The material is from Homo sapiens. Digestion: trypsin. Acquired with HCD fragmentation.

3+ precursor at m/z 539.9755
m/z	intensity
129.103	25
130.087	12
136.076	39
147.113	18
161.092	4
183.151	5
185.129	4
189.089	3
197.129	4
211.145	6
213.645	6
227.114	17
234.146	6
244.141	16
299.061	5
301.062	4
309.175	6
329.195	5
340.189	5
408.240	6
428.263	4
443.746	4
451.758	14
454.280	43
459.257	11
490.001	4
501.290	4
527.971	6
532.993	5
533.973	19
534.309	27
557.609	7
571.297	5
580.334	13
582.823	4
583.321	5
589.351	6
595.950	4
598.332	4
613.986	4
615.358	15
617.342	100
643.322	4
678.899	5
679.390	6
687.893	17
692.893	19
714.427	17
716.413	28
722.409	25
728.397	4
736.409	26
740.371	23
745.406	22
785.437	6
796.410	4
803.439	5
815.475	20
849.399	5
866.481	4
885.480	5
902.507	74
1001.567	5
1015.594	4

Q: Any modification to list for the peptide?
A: Negative.

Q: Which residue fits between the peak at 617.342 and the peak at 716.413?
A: The spacing of 99.071 matches valine (V), whose residue mass is 99.068.

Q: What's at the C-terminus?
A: That is lysine (K).

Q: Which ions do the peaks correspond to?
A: y1 147.113 | y2 234.146 | y4 459.257 | y5 615.358 | y6 714.427 | y7 815.475 | y7 2+ 408.240 | y8 902.507 | y8 2+ 451.758 | y9 2+ 501.290 | y10 2+ 582.823 | y12 2+ 687.893 | b2 244.141 | b4 454.280 | b5 617.342 | b5 2+ 309.175 | b6 716.413 | b7 803.439 | b10 2+ 580.334 | b12 2+ 692.893 | b13 2+ 736.409 | y1-H2O 129.103 | y1-NH3 130.087 | y5-NH3 598.332 | y8-NH3 885.480 | b2-NH3 227.114 | b7-H2O 785.437 | b8-H2O 2+ 443.746 | a5 589.351 | prec-H2O 3+ 533.973 | internal-ST-CO 161.092 | internal-PI-CO 183.151 | internal-ST 189.089 | internal-PI 211.145 | Imm-Y 136.076 | prec-H2O 3+ 13C 534.309 | y10 2+ 13C 583.321

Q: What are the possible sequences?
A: SRPIYVSTVRPQSK
Confidence: 0.99

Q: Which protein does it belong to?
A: VWFA and cache domain-containing protein 1 (CACHD1, Q5VU97), residues 214 to 227.

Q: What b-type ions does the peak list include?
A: b2, b4, b5, b6, b7, b10, b12 and b13.

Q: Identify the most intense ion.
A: That's b5 at m/z 617.342, in other words the first 5 residues (SRPIY), charge 1+.

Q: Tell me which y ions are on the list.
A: y1, y2, y4, y5, y6, y7, y8, y9, y10 and y12.